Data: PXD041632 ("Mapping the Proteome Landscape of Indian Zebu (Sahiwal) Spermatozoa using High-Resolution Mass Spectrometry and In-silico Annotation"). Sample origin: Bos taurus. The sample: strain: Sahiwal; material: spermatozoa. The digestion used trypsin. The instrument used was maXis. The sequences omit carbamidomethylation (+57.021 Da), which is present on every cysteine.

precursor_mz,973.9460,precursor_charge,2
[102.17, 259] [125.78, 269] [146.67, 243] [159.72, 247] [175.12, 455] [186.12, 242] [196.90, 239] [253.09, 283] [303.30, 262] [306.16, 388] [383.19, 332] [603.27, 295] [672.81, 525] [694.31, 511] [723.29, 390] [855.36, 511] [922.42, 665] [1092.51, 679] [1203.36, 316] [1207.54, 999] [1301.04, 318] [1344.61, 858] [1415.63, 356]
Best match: IASEMAHDAVEVTSAEMR
How sure: 0.90
Modifications: none
Molecular formula: C79H131N23O30S2
Calculated monoisotopic mass: 1945.8874 Da
Precursor error: -5.1 ppm
Backbone bonds with an ion: 7 of 17
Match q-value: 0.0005
Observed mass: 1945.877 Da
Assignments: y1 (175.12), y2 (306.16), y6 (694.31), y8 (922.42), y10 (1092.51), y12 (1344.61), y12²⁺ (672.81), y13 (1415.63), b6 (603.27), b8 (855.36), b4-H2O (383.19), int. HD (253.09)